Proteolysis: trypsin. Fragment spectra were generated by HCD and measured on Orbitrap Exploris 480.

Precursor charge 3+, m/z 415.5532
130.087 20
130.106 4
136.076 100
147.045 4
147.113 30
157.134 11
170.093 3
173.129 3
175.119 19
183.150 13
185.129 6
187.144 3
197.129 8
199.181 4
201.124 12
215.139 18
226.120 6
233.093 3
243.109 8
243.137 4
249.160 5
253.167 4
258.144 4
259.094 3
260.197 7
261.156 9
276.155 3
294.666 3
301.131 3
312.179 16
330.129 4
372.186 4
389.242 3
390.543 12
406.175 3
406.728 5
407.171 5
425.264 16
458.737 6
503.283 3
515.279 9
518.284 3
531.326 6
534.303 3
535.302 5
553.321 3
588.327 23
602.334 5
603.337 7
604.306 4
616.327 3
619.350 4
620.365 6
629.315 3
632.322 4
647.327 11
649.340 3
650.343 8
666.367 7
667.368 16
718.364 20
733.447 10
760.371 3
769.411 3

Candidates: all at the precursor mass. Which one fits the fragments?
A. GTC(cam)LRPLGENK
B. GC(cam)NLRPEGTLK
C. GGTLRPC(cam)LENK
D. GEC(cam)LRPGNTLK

C
b and y ion matches: 2 for A, 2 for B, 6 for C and 2 for D.

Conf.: 99%
Interpreted peaks: 147.113 is y1 | 261.156 is y2 | 503.283 is y4 | 760.371 is y6 | 458.737 is y7^2 | 515.279 is y8^2 | 130.087 is y1-NH3 | 372.186 is y3-H2O | 243.137 is y4-H2O^2